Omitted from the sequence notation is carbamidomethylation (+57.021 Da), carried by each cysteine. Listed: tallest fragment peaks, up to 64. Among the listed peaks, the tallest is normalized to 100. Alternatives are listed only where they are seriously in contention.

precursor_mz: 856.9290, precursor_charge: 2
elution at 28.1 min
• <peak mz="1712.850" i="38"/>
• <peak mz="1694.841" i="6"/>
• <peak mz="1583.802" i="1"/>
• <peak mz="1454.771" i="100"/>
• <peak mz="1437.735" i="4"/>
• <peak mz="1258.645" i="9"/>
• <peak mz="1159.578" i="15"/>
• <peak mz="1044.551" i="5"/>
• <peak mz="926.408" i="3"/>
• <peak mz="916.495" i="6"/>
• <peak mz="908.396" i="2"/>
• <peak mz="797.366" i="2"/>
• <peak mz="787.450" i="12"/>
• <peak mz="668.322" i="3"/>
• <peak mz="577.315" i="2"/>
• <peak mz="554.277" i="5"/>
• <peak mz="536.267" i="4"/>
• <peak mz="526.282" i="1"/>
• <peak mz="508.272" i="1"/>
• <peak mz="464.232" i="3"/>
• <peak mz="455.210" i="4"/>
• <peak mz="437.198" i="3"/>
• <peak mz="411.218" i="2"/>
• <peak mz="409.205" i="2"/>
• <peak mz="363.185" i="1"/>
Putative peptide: EEPVVDQEPLLTSEK
ID confidence: 0.99
Lower-ranked matches: nothing close
Formula: C74H121N17O29
Error: -4.8 ppm
Backbone bonds with an ion: 10 of 14
Protein: Reticulon-like protein (PDIGIT_LOCUS3874, A0A9W4XGI0)
Species: Periconia digitata
Order not shown by the fragments: P3-V4, P9-L10, S13-K15
Peak assignments:
  363.19 y3 +SEK
  464.23 y4 +T
  577.32 y5 +L
  787.45 y7 +PL
  916.50 y8 +E
  1044.55 y9 +Q
  1159.58 y10 +D
  1258.65 y11 +V
  1454.77 y13 +PV
  1583.80 y14 +E
  455.21 b4
  554.28 b5 +V
  797.37 b7 +DQ
  926.41 b8 +E
  1437.74 y13-NH3
  437.20 b4-H2O
  536.27 b5-H2O
  908.40 b8-H2O
  526.28 a5
  1712.85 p
  411.22 int. PVVD
  668.32 int. PVVDQE

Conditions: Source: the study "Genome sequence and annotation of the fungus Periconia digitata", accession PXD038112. The specimen is from Periconia digitata. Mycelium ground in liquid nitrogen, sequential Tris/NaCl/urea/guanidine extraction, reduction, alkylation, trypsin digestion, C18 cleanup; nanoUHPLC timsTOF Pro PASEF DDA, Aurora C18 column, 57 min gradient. Conditions of this sample: strain: Y3 (CNCM I-4278); material: mycelium. Proteolysis was carried out with trypsin. Which instrument? timsTOF Pro.